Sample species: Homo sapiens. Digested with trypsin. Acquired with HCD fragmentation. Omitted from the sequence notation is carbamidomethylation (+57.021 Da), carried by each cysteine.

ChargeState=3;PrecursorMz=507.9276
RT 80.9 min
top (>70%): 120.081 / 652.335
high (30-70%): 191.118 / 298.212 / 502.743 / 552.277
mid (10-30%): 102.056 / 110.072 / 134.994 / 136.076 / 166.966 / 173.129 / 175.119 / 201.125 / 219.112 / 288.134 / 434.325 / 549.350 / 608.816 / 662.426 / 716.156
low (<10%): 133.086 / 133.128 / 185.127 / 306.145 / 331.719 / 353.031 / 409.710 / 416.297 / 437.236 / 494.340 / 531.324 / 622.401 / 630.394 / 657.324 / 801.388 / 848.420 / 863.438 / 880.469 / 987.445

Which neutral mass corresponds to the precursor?
It is 1520.761 Da, since (m/z − 1.00728) × 3 gives that value.

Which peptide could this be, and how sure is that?
AFSLVGETQERER, confident

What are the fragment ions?
102.056 [imm E], 120.081 [imm F], 173.129 [SL-CO internal], 175.119 [y1], 191.118 [a2], 201.125 [SL internal], 219.112 [b2], 288.134 [b3-H2O], 306.145 [b3], 409.710 [y6^2], 502.743 [y8^2], 552.277 [y9^2], 608.816 [y10^2], 652.335 [y11^2], 801.388 [y6-NH3], 987.445 [y8-NH3]

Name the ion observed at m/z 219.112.
mz=219.112; ion=b2; description=the first 2 residues (AF), charge 1+

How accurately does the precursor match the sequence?
Since the calculated m/z is 507.9267, the error works out to +1.7 ppm.

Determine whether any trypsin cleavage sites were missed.
n = 1; after R11.